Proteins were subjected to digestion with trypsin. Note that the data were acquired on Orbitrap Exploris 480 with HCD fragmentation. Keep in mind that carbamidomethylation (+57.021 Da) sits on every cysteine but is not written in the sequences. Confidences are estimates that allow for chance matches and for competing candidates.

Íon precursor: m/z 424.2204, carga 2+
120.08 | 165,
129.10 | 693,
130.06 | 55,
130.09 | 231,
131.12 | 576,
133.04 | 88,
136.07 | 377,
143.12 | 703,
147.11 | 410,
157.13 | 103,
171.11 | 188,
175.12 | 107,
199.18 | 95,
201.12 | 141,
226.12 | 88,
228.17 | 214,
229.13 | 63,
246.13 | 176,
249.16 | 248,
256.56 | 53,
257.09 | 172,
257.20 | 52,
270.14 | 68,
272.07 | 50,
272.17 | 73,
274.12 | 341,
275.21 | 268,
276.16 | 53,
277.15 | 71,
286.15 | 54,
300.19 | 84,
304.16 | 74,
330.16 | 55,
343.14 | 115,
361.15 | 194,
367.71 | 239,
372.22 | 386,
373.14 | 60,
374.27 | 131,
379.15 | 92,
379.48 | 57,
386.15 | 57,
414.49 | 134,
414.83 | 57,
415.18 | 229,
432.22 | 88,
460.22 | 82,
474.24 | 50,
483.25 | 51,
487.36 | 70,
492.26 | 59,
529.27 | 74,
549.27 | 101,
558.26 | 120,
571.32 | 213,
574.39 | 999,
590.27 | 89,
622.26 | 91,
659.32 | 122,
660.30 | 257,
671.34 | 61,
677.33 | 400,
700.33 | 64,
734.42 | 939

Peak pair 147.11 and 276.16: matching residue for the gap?
That is a gap of 129.05, so it matches glutamate (E) (residue mass 129.04).

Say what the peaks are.
147.11 (y1 +K) | 276.16 (y2 +E) | 549.27 (y4 +CL) | 677.33 (y5 +Q) | 171.11 (b2 +AV) | 129.10 (y1-H2O) | 130.09 (y1-NH3) | 659.32 (y5-H2O) | 660.30 (y5-NH3) | 330.16 (y5-H2O++) | 143.12 (a2) | 133.04 (imm(C(cam)))

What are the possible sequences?
#1 AVQCLEK (good, 90%)

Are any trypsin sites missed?
No missed sites.

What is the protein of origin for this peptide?
Alpha-soluble NSF attachment protein (snap-1, Q18921), residues 99 to 105.

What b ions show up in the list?
b2.